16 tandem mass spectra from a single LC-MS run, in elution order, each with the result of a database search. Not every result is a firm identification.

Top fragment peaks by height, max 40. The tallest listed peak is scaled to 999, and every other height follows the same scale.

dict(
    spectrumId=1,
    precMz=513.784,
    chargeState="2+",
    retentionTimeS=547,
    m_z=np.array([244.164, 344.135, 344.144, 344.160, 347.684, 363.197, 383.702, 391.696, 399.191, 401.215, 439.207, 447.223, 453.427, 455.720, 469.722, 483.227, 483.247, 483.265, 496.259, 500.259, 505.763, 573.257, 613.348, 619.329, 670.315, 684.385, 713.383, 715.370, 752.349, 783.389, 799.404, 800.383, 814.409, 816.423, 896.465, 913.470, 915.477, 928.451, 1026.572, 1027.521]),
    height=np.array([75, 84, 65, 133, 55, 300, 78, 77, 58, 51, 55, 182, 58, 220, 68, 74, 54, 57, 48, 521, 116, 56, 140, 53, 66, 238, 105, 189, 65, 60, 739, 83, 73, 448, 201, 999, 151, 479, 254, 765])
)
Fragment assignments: 244.16 (y2), 715.37 (y6), 816.42 (y7), 913.47 (y8), 783.39 (b7), 670.32 (int. PTNQTQ)
Shortlist:
  IPTNQTQPK	confident
Modifications: none; Formula: C44H75N13O15

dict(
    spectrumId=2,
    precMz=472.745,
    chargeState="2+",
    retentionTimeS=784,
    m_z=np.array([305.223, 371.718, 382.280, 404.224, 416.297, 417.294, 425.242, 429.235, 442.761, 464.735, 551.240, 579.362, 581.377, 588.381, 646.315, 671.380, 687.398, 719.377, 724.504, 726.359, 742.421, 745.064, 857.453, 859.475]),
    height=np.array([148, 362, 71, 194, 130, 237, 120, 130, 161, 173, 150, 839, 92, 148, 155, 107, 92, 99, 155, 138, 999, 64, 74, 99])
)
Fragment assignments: 416.30 (y3), 579.36 (y4), 742.42 (y5), 371.72 (y5(2+)), 857.45 (y6), 429.24 (y6(2+))
Shortlist:
  SDYYIKR	confident
Modifications: none; Formula: C43H65N11O13

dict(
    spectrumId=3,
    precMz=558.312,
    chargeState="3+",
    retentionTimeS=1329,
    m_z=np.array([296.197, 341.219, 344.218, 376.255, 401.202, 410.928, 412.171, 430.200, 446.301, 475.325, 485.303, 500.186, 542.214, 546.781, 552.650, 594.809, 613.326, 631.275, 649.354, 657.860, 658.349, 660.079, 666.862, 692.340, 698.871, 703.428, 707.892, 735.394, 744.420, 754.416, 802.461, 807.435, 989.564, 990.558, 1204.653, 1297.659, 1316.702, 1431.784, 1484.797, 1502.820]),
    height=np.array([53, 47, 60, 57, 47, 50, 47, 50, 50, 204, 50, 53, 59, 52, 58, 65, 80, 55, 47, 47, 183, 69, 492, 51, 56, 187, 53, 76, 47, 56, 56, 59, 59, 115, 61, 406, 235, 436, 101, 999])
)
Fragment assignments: 376.26 (y3), 475.33 (y4), 989.56 (y9), 1204.65 (y11), 666.86 (y12(2+)), 1431.78 (y13), 1502.82 (y14), 341.22 (b4), 657.86 (y12-H2O(2+)), 658.35 (y12-NH3(2+)), 1484.80 (y14-H2O), 401.20 (int. TAEV)
Shortlist:
  AVAVQNTNTAEVVTKK	confident
Modifications: none; Formula: C71H125N21O25

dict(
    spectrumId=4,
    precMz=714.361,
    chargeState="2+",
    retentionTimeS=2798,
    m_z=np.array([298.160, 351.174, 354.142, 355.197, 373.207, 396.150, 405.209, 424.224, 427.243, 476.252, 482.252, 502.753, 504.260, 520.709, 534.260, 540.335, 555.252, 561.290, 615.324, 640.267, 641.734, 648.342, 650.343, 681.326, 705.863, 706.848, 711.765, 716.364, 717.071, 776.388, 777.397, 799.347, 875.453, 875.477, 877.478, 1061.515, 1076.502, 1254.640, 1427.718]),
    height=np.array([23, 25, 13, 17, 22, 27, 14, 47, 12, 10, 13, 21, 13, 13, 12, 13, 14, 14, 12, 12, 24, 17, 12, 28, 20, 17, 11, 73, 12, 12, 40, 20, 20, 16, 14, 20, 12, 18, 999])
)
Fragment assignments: 534.26 (b4), 776.39 (b6), 875.45 (b7), 502.75 (b8(2+)), 1061.52 (b9)
Shortlist:
  RTEFLEVEGYGK	fairly confident
Modifications: none; Formula: C64H98N16O21

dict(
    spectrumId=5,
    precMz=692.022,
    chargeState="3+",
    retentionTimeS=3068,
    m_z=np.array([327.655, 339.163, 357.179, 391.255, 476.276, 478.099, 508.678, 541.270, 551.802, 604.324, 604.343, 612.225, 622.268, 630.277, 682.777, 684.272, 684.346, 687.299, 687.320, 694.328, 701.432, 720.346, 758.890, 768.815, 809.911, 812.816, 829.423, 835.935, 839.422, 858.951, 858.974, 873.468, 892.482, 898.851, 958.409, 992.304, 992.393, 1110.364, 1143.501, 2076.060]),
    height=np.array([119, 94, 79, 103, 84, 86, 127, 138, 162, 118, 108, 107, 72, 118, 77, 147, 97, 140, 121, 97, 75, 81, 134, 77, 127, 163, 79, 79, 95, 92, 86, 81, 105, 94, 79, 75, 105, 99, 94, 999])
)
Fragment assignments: 701.43 (y7), 758.89 (y14(2+)), 858.95 (y16(2+)), 687.32 (b6), 835.94 (b15(2+)), 604.32 (y12-NH3(2+)), 541.27 (b5-NH3), 622.27 (b11-NH3(2+))
Shortlist:
  DNKVTEYSADHIIIATGAR	fairly confident
Modifications: none; Formula: C89H144N26O31

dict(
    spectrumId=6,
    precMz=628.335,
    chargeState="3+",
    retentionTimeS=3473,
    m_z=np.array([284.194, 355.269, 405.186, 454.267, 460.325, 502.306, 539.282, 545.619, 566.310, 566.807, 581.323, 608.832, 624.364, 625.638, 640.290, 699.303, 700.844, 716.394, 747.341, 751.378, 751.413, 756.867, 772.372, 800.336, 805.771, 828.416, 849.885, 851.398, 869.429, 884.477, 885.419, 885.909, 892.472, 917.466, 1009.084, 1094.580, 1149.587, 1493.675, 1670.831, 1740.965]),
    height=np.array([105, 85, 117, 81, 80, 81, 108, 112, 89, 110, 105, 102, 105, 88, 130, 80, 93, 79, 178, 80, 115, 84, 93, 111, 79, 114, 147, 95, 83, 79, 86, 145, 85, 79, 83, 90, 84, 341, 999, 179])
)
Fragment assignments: 1149.59 (y10), 1670.83 (y15), 892.47 (y16(2+)), 284.19 (b3), 716.39 (b7-H2O)
Shortlist:
  VIAVTSYGDNFQEAIKK	fairly confident
Modifications: none; Formula: C85H135N21O27

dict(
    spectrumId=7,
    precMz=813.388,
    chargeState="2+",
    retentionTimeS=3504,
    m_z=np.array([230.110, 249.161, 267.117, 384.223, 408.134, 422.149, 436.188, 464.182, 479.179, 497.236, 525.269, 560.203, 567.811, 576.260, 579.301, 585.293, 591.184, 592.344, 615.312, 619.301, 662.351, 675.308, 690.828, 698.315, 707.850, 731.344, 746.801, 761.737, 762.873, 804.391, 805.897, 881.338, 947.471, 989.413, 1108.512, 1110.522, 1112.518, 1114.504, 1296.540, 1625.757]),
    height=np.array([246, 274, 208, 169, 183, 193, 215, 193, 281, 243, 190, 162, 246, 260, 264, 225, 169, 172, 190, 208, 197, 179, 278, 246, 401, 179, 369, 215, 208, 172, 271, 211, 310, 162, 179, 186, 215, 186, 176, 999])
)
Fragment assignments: 947.47 (y8), 762.87 (y13(2+)), 479.18 (b4), 804.39 (p-H2O(2+)), 1625.76 (p)
Shortlist:
  TETM[+15.9949]ISLEESINDK	tentative

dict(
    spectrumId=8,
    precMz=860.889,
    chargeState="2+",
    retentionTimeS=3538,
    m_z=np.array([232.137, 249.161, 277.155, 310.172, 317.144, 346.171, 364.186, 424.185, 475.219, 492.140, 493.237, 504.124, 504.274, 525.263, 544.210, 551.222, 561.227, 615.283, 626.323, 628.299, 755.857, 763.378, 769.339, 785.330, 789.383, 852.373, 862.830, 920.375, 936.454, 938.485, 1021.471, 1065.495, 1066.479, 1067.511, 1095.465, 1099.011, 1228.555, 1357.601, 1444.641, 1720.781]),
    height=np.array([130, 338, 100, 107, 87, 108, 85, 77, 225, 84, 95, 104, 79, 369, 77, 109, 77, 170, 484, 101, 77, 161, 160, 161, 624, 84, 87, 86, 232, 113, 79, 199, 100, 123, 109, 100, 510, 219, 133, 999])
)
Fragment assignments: 310.17 (y2), 525.26 (y4), 626.32 (y5), 789.38 (y6), 936.45 (y7), 1065.50 (y8), 1228.56 (y9), 1357.60 (y10), 1444.64 (y11), 277.16 (b2), 364.19 (b3), 493.24 (b4), 785.33 (b6), 1095.47 (b8), 346.17 (b3-H2O), 475.22 (b4-H2O), 249.16 (a2), 852.37 (p-NH3(2+)), 1720.78 (p), 317.14 (int. TTN)
Shortlist:
  LYSEYEFYTTNYK	confident
Modifications: none; Formula: C82H109N15O26

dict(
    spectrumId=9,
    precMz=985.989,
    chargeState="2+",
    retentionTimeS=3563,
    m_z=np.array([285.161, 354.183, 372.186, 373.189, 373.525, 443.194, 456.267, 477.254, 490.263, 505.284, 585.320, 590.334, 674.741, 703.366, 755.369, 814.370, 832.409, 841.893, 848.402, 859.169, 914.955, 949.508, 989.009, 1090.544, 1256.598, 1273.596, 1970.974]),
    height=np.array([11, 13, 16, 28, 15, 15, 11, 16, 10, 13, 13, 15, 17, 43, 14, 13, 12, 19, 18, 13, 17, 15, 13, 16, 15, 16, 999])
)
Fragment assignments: 703.37 (y6), 832.41 (y7), 914.96 (y15(2+)), 848.40 (b8), 372.19 (y3-H2O), 814.37 (y13-NH3(2+)), 1970.97 (p)
Shortlist:
  AALAQYTEKYEEALQDK	fairly confident
Modifications: none; Formula: C87H135N21O31

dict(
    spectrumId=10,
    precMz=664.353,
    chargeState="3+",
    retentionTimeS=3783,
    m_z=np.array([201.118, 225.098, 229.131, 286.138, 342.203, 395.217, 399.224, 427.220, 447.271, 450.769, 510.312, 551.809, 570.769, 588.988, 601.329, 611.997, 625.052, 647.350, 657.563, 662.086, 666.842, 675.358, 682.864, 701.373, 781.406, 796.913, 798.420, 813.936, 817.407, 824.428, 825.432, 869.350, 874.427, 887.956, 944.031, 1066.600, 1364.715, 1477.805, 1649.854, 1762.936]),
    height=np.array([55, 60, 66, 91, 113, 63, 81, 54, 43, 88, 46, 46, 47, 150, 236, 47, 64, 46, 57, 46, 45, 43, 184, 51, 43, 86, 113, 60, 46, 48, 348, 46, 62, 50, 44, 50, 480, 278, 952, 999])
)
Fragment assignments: 450.77 (y7(2+)), 601.33 (y10(2+)), 1364.72 (y11), 682.86 (y11(2+)), 1477.81 (y12), 796.91 (y13(2+)), 1649.85 (y14), 825.43 (y14(2+)), 1762.94 (y15), 342.20 (b3), 399.22 (b4), 510.31 (y4-NH3), 286.14 (int. IGD)
Shortlist:
  DIIGDIYTAEVHHVRPR	fairly confident
Modifications: none; Formula: C88H139N27O26

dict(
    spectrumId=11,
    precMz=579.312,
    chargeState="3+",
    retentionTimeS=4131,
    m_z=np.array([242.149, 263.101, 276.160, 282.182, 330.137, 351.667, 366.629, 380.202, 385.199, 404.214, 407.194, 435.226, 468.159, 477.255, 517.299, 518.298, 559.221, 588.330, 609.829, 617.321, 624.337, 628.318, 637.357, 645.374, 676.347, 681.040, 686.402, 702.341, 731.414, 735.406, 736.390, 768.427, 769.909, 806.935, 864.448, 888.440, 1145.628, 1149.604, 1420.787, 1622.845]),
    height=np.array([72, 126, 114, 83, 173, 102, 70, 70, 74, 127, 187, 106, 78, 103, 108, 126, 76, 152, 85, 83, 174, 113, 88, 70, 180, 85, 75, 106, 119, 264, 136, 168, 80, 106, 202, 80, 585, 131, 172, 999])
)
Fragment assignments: 276.16 (y2), 404.21 (y3), 517.30 (y4), 588.33 (y5), 735.41 (y6), 864.45 (y7), 1145.63 (y10), 637.36 (y11(2+)), 1420.79 (y12), 1622.85 (y14), 380.20 (b7(2+)), 242.15 (int. IQ), 263.10 (int. DF), 282.18 (int. PAI)
Shortlist:
  ISDFKPAIEFAIQEK	confident
Modifications: none; Formula: C81H126N18O24

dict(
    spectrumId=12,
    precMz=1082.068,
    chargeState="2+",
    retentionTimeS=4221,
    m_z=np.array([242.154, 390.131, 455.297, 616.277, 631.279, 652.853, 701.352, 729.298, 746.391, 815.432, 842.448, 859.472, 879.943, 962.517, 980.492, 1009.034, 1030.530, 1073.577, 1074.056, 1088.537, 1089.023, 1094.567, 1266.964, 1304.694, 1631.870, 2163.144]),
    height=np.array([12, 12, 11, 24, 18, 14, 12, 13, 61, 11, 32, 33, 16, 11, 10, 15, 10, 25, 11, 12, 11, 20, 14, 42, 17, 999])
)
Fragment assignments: 980.49 (y8), 1094.57 (y9), 1304.69 (y11), 652.85 (y11(2+)), 242.15 (b2), 746.39 (b6), 859.47 (b7), 1009.03 (b17(2+)), 962.52 (y8-H2O), 842.45 (b7-NH3), 1073.58 (p-NH3(2+))
Shortlist:
  IQYQNVLPINSDFNKLEK	fairly confident
Modifications: none; Formula: C98H155N25O30

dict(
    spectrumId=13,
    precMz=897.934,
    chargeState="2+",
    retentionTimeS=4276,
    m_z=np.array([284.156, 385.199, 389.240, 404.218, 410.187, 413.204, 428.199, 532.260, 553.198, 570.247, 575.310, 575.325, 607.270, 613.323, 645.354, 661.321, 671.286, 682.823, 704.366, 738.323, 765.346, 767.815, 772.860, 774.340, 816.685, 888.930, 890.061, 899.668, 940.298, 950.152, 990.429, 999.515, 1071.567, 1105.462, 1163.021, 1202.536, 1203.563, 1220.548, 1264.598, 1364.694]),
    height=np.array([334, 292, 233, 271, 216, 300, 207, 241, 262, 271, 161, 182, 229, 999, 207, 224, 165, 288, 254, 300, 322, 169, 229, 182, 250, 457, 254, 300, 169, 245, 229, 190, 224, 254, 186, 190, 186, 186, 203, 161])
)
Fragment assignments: 389.24 (y3), 575.33 (y4), 704.37 (y5), 682.82 (y11(2+)), 532.26 (b5), 1220.55 (b11), 284.16 (b3-H2O), 413.20 (b4-H2O), 613.32 (b6-H2O), 1202.54 (b11-H2O), 888.93 (p-H2O(2+))
Shortlist:
  TISETVETTEEWIEK	fairly confident
Modifications: none; Formula: C78H123N17O31

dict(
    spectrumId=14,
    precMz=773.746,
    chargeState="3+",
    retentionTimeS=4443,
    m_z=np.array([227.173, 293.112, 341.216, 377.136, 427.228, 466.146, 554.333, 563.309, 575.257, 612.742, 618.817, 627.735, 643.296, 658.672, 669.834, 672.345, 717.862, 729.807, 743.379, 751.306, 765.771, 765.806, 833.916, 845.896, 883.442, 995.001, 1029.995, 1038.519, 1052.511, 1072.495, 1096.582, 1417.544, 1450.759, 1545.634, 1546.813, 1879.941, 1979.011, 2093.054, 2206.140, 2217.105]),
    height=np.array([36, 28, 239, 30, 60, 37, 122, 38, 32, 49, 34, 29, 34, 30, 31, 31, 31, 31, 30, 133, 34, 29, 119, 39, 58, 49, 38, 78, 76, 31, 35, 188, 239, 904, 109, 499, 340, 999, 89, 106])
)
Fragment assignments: 1450.76 (y13), 833.92 (y15(2+)), 883.44 (y16(2+)), 1879.94 (y17), 1979.01 (y18), 2093.05 (y19), 2206.14 (y20), 227.17 (b2), 341.22 (b3), 554.33 (b5), 1038.52 (y19-NH3(2+)), 427.23 (int. NVNV)
Shortlist:
  LINVNVTDIRDESGYIEALGK	fairly confident
Modifications: none; Formula: C101H167N27O35

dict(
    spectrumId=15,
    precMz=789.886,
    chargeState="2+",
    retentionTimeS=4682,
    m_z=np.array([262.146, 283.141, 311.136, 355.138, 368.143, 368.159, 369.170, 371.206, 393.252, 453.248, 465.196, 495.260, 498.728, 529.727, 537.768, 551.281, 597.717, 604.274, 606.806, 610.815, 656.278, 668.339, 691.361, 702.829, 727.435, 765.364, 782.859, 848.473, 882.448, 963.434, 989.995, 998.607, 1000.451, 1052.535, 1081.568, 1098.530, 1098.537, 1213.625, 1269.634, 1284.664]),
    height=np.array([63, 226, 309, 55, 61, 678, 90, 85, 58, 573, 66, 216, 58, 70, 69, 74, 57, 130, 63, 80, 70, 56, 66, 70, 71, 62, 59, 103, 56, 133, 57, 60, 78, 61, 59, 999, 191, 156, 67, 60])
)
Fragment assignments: 495.26 (y4), 1098.53 (y9), 311.14 (b2), 368.16 (b3), 283.14 (a2)
Shortlist:
  FYGIPMDFIGYQK	fairly confident
Modifications: none; Formula: C77H107N15O19S

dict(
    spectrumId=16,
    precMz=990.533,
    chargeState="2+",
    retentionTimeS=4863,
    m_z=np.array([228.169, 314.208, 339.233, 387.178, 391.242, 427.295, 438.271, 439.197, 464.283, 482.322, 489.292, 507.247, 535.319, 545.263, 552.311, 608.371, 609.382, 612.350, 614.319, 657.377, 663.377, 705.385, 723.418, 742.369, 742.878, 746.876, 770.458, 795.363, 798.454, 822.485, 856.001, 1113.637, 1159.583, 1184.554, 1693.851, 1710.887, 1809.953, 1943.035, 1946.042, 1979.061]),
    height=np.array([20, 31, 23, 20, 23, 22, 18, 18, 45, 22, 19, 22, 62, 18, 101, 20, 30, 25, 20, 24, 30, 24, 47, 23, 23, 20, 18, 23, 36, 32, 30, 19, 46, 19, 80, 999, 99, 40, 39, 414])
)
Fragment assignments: 464.28 (y4), 535.32 (y5), 663.38 (y6), 1809.95 (y16), 608.37 (b6), 1693.85 (y15-NH3), 705.39 (b7-NH3), 438.27 (int. VPIQ), 439.20 (int. FYQ), 552.31 (int. PIQNV)
Shortlist:
  AVVPIQNVDAFYQAFGIK	fairly confident
Modifications: none; Formula: C94H142N22O25

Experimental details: Sample origin: Flavobacterium johnsoniae. Experimental condition: medium: CYE medium. The proteins underwent trypsin digestion. Analysis was carried out on timsTOF Pro.